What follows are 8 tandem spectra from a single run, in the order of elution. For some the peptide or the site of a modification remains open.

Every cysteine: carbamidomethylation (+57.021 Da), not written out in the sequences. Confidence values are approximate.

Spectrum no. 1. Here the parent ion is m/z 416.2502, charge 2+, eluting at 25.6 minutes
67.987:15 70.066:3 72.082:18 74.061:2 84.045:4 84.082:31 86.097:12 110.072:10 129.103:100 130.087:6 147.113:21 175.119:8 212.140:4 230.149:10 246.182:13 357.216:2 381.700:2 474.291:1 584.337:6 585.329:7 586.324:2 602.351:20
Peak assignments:
  72.082 Imm-V
  74.061 a_1
  84.045 Imm-E-H2O
  84.082 Imm-K-NH3
  129.103 y_1-H2O
  130.087 y_1-NH3
  147.113 y_1
  212.140 b_2-H2O
  230.149 b_2
  246.182 y_2
  357.216 y_3-H2O
  474.291 y_4
  584.337 y_5-H2O
  585.329 y_5-NH3
  586.324 b_5
  602.351 y_5
Shortlist:
#1 TKQVEVK, probability 80%
#2 none of these, probability 20%

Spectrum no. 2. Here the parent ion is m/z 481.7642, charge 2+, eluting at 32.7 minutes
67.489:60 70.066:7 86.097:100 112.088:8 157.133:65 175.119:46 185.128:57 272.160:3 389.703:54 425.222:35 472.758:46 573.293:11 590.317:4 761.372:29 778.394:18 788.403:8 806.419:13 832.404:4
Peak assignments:
  86.097 Imm-L/I
  112.088 Imm-R-NH3
  157.133 a_2
  175.119 y_1
  185.128 b_2
  272.160 b_3
  389.703 y_7^2
  425.222 y_8^2
  472.758 precursor-H2O^2
  573.293 y_5-NH3
  590.317 y_5
  761.372 y_7-NH3
  778.394 y_7
  788.403 b_8
  832.404 y_8-NH3
Shortlist:
#1 LASTGAMRR, probability 85%
#2 none of these, probability 15%

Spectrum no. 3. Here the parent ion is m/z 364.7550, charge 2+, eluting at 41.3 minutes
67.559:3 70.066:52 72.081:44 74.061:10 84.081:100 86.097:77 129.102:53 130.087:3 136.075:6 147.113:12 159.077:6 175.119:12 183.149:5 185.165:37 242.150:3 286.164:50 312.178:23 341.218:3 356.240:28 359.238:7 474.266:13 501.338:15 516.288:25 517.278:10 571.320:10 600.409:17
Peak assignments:
  72.081 Imm-V
  84.081 Imm-K-NH3
  86.097 Imm-L/I
  129.102 y_1-H2O
  130.087 y_1-NH3
  147.113 y_1
  242.150 AGL internal
  341.218 VAGL internal
  356.240 precursor-NH3^2
  501.338 y_5
  600.409 y_6
Shortlist:
#1 KVAGLLK, probability 25%
#2 KVAGILK, probability 25%
#3 KVAALVK, probability 15%
#4 none of these, probability 35%

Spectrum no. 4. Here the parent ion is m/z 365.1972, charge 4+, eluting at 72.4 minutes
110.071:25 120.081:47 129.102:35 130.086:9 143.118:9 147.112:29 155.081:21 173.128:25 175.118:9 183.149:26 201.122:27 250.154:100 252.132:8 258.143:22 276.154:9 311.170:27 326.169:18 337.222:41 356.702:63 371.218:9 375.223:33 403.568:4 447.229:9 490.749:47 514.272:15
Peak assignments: -
Shortlist: not identified

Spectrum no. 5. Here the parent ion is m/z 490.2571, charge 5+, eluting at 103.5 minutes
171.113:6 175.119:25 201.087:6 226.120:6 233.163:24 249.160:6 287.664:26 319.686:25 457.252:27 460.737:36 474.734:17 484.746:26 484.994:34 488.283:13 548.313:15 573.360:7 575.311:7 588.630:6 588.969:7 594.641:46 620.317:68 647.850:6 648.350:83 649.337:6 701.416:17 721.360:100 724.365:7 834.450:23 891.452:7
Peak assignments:
  171.113 GI internal
  175.119 y_1
  226.120 QP internal
  233.163 a_2
  457.252 y_4
  594.641 y_16^3
  620.317 y_5
  648.350 b_5-H2O
  649.337 b_5-NH3
  721.360 y_6
  834.450 y_7
  891.452 y_16^2
Shortlist:
#1 LFNKYPGIQRGDSHLTYGQPR, probability 45%
#2 LFNKYPAINRGDSHLTYGQPR, probability 40%
More than one sequence is compatible with the scan.

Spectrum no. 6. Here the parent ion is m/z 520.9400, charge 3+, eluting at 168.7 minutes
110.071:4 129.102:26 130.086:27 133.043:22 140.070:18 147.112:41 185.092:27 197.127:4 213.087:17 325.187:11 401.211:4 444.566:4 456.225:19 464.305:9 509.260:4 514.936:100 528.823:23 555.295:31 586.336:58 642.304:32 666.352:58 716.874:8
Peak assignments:
  129.102 y_1-H2O
  130.086 y_1-NH3
  133.043 Imm-C(cam)
  147.112 y_1
  213.087 b_2-NH3
  444.566 y_11^3
  464.305 y_8^2
  514.936 precursor-H2O^3
  528.823 y_9^2
  586.336 y_10^2
  642.304 b_11-H2O^2
  666.352 y_11^2
  716.874 y_12^2
Shortlist:
#1 QTCDEVLRELGIK, probability 99%

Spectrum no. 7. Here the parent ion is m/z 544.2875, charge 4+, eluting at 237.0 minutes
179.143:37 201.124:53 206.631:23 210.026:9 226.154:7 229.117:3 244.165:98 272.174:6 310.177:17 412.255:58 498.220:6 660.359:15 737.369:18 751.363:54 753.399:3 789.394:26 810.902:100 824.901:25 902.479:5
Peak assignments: -
Shortlist: no peptide assigned

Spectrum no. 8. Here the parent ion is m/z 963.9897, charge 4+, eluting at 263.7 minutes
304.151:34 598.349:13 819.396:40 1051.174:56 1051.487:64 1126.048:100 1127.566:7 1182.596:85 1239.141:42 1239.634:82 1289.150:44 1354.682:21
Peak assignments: -
Shortlist: unidentified

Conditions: The sample was prepared from Pseudomonas putida KT2440. Recorded for this sample: strain: PaW85 (KT2440 isogenic); material: whole cells; genotype: wild type; medium: M9 glucose + casamino acids; time: mid-log phase. Cleavage enzyme: trypsin. Instrument of acquisition: LTQ Orbitrap XL.